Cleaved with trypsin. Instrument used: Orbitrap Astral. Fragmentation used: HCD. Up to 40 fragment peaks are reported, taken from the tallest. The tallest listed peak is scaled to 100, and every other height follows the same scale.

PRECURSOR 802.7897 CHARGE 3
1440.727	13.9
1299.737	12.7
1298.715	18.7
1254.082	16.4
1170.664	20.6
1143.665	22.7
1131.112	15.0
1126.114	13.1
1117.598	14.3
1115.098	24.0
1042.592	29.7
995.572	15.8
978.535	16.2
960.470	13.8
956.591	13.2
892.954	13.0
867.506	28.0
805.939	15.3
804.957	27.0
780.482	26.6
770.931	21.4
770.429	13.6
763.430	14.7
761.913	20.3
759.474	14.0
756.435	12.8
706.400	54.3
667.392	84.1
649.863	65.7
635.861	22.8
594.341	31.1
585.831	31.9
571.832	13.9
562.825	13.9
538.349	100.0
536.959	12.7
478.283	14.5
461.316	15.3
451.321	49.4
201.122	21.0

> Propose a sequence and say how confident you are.
[TMTpro]-RPSAAPASQQLQSLESK[TMTpro] (firm, 99%)

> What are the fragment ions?
538.35 = y2; 667.39 = y3; 649.86 = b10^2+; 706.40 = b11^2+; 451.32 = y1; 585.83 = b9^2+; 1042.59 = b8; 867.51 = y5; 804.96 = b13-H2O^2+; 780.48 = y4; 770.93 = b12^2+ iso1; 201.12 = internal SL; 1170.66 = b9; 761.91 = y11^2+; 1298.72 = b10; 978.54 = b16^2+; 995.57 = y6; 461.32 = b1; 478.28 = b7^2+; 770.43 = b12^2+

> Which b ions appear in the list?
b1, b7, b8, b9, b10, b11, b12 and b16.